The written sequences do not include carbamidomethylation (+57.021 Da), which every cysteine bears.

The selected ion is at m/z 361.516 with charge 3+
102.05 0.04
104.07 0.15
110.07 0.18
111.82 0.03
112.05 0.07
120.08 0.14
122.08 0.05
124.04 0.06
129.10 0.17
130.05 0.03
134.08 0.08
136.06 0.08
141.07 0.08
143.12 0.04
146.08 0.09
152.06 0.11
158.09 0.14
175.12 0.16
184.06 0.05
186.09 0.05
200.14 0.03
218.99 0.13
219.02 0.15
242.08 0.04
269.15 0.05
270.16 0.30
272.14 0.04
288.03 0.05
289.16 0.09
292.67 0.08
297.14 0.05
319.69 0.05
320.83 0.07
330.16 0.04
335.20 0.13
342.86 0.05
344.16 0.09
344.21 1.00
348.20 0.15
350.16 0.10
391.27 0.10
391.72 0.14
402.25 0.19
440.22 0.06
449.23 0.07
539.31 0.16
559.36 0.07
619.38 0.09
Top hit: NADSGVHLNR, probability 0.99
PTMs: none; Elemental formula: C43H71N17O16; Matched intensity: 33%; Bonds covered: 8 of 9; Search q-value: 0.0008; Protein match: Zinc finger CCCH domain-containing protein 14 (ZC3H14, Q6PJT7); Protein positions: 222-231; Species: Homo sapiens; Precursor neutral mass: 1081.526 Da
Peak annotations:
* 110.07 = immonium H
* 158.09 = a2
* 175.12 = y1
* 186.09 = b2
* 270.16 = y4^2+
* 272.14 = y2-NH3
* 289.16 = y2
* 319.69 = y5^2+
* 348.20 = y6^2+
* 391.72 = y7^2+
* 402.25 = y3
* 440.22 = y8-H2O^2+
* 449.23 = y8^2+
* 539.31 = y4

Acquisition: The biological material was derived from Homo sapiens. Recorded for this sample: material: CD4+ T helper cells (TH0 culture); treatment: UV crosslinking; extract: oligo-dT RNA interactome capture eluate, RNase treated. Protease: trypsin. The spectra come from Q Exactive HF, and fragmentation was by HCD.